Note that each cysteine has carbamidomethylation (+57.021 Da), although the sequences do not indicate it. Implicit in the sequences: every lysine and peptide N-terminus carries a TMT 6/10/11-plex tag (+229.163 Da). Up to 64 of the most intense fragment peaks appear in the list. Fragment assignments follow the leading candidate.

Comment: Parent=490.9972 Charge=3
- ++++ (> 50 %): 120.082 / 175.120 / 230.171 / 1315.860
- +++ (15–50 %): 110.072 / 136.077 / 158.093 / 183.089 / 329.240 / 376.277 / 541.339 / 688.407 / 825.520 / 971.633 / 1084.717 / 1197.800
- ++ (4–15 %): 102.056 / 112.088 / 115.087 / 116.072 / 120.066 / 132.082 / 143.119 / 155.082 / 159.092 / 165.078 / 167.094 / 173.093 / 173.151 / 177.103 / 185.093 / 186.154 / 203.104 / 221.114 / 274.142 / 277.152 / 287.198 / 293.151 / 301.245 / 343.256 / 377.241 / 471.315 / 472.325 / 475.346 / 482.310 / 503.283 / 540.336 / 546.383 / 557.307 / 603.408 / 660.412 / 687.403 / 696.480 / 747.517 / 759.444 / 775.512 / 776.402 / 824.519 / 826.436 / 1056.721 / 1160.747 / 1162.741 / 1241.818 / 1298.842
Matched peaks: {"230.171": "intact tag", "175.120": "y1", "1084.717": "b6", "1197.800": "b7", "971.633": "b5", "158.093": "y1-17", "775.512": "b3", "112.088": "imm R-17", "696.480": "y6", "1056.721": "a6", "747.517": "a3"}
Suggested sequence: TSKPVLLVR - high, 98%
Calculated mass: 1469.9699 Da | Intensity explained: 30% | Cleavages seen: 5 of 8 | Observed mass: 1469.970 Da

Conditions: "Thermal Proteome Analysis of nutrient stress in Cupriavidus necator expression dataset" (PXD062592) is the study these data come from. Source species: Cupriavidus necator H16. The sample: strain: H16; material: cells. The protease here was trypsin. Measured on Q Exactive. These are deconvoluted peaks, so an ion of higher charge, the precursor included, can appear at its 1+ m/z.